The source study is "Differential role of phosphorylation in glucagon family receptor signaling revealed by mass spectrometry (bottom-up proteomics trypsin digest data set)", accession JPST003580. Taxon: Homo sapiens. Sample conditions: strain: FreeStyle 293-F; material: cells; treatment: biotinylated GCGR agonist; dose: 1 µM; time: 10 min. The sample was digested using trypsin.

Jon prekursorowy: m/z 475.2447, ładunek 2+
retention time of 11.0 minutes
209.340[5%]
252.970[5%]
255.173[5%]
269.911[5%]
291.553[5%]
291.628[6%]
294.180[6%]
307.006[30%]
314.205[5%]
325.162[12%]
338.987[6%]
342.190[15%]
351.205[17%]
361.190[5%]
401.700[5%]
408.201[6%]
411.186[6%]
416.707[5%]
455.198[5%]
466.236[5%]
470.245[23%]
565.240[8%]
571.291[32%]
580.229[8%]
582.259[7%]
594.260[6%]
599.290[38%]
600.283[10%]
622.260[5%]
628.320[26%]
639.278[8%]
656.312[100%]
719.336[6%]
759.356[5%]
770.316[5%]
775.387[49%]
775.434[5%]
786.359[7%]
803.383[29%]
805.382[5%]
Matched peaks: 656.312 (b5); 775.387 (a6); 599.290 (b4); 803.383 (b6); 628.320 (a5); 470.245 (b3); 351.205 (y3); 342.190 (b2); 325.162 (b2-NH3); 639.278 (b5-NH3); 786.359 (b6-NH3); 582.259 (b4-NH3); 719.336 (y6-NH3); 294.180 (y2); 466.236 (precursor-H2O++)
Candidate peptides:
1. (+57.02)-RQQEGFK (75%)
2. something else (25%)
Measured neutral mass: 948.475 Da